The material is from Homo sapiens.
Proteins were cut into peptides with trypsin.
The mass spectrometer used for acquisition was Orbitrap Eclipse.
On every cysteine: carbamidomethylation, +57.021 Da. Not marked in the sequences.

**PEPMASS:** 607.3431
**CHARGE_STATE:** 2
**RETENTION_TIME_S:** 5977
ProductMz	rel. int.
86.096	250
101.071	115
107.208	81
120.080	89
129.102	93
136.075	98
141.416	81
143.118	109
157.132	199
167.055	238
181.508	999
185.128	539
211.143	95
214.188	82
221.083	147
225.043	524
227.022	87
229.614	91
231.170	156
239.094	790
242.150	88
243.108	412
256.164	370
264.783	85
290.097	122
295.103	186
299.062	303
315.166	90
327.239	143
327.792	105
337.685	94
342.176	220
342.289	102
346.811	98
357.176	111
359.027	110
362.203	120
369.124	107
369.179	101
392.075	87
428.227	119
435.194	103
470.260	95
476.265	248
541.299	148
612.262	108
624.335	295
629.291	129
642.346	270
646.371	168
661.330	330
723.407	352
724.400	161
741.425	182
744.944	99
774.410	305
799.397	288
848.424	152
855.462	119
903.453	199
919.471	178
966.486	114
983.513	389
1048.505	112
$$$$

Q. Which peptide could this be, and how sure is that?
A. LAAVDATVNQVL
Match confidence: very strong
Alternative assignments: none

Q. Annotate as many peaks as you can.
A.
  231.170 y2 +VL
  185.128 b2 +LA
  256.164 b3 +A
  470.260 b5 +VD
  541.299 b6 +A
  642.346 b7 +T
  741.425 b8 +V
  855.462 b9 +N
  983.513 b10 +Q
  624.335 b7-H2O
  723.407 b8-H2O
  966.486 b10-NH3
  157.132 a2
  242.150 int. AAV
  315.166 int. TVN
  342.176 int. VNQ
  357.176 int. AAVD
  86.096 imm. L/I
  101.071 imm. Q

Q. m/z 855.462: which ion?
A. Peak at m/z 855.462, assigned b9: the first 9 residues (LAAVDATVN), charge 1+.